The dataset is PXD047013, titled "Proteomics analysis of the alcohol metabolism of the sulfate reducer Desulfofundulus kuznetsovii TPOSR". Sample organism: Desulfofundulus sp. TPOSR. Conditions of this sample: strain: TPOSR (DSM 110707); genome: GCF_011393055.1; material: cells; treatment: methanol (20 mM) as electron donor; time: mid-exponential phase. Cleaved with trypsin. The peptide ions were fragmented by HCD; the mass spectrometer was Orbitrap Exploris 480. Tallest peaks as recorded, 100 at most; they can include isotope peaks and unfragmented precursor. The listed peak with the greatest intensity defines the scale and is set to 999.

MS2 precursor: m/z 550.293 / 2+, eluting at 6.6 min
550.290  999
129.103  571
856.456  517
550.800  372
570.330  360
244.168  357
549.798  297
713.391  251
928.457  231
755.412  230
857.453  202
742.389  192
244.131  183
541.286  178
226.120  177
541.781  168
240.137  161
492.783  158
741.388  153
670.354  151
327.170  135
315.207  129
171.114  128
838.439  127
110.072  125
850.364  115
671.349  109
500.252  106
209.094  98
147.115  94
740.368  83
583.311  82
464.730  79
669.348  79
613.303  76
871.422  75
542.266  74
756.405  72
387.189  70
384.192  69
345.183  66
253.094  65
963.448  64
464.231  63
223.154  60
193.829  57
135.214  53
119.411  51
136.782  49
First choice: DKTGQPSAAPK
Match confidence: 0.99
Mods: none
Theoretical neutral mass: 1098.5669 Da
Explained intensity: 44%
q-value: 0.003
Precursor neutral mass: 1098.571 Da
Specificity: one end was not made by the enzyme
Annotated peaks:
- y1, 147.115
- y2, 244.168
- y3, 315.207
- y6, 570.330
- y8, 755.412
- y9, 856.456
- y10(2+), 492.783
- b2, 244.131
- b3, 345.183
- y1-H2O, 129.103
- y9-H2O, 838.439
- b2-H2O, 226.120
- b3-H2O, 327.170
- b4-H2O, 384.192
- prec-H2O(2+), 541.286
- internal AAP, 240.137
- y9+i, 857.453